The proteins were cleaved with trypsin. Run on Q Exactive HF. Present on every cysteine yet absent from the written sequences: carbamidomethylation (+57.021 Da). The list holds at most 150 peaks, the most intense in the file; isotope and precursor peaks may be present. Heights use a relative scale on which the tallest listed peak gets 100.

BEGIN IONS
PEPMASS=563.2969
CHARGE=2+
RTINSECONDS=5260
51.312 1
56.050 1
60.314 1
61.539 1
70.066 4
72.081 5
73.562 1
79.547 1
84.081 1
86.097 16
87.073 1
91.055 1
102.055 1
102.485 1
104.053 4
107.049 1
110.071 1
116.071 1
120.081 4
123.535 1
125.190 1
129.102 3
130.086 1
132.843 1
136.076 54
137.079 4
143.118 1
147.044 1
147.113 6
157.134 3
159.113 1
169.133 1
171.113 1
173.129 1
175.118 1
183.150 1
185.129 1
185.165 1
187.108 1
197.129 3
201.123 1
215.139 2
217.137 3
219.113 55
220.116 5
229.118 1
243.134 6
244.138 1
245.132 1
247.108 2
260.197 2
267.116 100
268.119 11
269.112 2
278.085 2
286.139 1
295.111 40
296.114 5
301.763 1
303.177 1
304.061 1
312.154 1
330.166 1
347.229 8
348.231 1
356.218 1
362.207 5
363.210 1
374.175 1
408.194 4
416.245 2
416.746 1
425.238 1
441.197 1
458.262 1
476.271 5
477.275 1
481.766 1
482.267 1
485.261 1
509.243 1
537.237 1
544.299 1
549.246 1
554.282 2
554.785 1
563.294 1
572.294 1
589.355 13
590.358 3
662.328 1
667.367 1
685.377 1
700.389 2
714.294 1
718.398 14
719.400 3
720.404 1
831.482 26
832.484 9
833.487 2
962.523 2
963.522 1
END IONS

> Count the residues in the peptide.
It has 9 residues.

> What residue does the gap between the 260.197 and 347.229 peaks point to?
It works out to 87.032, which fits serine (S) (residue mass 87.032).

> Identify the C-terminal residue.
Lysine, K.

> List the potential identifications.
{"YMLELESLK": 0.99}

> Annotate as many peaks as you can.
  84.081 imm K-17
  86.097 imm L/I
  102.055 imm E
  104.053 imm M
  129.102 y1-18
  130.086 y1-17
  136.076 imm Y
  137.079 imm Y+i
  147.113 y1
  173.129 int SL-28
  201.123 int SL
  215.139 int LE-28
  217.137 int ML-28
  243.134 int LE
  244.138 int LE+i
  245.132 int ML
  260.197 y2
  267.116 a2
  268.119 a2+i
  295.111 b2
  296.114 b2+i
  312.154 int LES-18
  330.166 int LES
  347.229 y3
  348.231 y3+i
  356.218 int LEL
  374.175 int MLE
  408.194 b3
  416.245 y7(2+)
  416.746 y7(2+)+i
  458.262 y4-18
  476.271 y4
  477.275 y4+i
  481.766 y8(2+)
  482.267 y8(2+)+i
  485.261 int LELE
  509.243 a4
  537.237 b4
  563.294 precursor(2+)
  589.355 y5
  590.358 y5+i
  700.389 y6-18
  718.398 y6
  719.400 y6+i
  720.404 y6+2i
  831.482 y7
  832.484 y7+i
  833.487 y7+2i
  962.523 y8
  963.522 y8+i

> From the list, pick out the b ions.
b2, b3 and b4.